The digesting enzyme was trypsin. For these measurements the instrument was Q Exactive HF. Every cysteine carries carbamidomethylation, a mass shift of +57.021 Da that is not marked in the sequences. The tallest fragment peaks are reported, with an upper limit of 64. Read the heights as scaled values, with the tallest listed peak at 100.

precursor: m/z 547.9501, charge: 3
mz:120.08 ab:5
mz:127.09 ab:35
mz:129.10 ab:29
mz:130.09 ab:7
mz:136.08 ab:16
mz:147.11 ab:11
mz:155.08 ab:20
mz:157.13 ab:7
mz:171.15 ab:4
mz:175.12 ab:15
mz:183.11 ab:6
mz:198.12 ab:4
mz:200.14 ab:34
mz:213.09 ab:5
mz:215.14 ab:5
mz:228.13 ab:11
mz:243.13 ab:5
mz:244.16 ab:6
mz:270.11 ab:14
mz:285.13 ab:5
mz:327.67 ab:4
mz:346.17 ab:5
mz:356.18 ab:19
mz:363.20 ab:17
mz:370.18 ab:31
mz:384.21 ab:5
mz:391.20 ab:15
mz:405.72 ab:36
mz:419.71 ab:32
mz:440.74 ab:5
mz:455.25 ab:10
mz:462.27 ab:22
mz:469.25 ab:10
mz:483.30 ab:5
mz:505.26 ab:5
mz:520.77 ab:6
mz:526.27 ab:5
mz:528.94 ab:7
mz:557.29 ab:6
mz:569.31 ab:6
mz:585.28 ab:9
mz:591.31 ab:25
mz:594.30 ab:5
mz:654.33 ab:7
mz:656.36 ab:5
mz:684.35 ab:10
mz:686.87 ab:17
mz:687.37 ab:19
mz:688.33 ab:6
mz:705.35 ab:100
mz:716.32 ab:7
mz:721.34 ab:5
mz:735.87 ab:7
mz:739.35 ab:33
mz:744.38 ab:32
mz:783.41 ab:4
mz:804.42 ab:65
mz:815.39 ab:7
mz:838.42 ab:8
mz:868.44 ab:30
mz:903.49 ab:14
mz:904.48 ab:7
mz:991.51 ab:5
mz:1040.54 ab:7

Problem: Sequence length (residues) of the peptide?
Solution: 15 residues long.

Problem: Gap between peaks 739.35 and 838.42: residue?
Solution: The observed gap, 99.07, agrees with the residue mass of valine (V), 99.07.

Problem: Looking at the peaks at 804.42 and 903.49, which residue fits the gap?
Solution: A gap of 99.07 fits valine (V), residue mass 99.07.

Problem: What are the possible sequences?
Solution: GPDGKFHVVNEVTSR 0.99

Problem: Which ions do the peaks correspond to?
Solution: 175.12: y1 | 363.20: y3 | 462.27: y4 | 591.31: y5 | 705.35: y6 | 804.42: y7 | 903.49: y8 | 1040.54: y9 | 520.77: y9²⁺ | 594.30: y10²⁺ | 686.87: y12²⁺ | 744.38: y13²⁺ | 528.94: y14³⁺ | 155.08: b2 | 270.11: b3 | 739.35: b7 | 370.18: b7²⁺ | 838.42: b8 | 419.71: b8²⁺ | 469.25: b9²⁺ | 526.27: b10²⁺ | 346.17: y3-NH3 | 688.33: y6-NH3 | 735.87: y13-NH3²⁺ | 721.34: b7-H2O | 127.09: a2 | 213.09: PD internal | 285.13: FH internal | 120.08: immonium F | 687.37: y12²⁺ 13C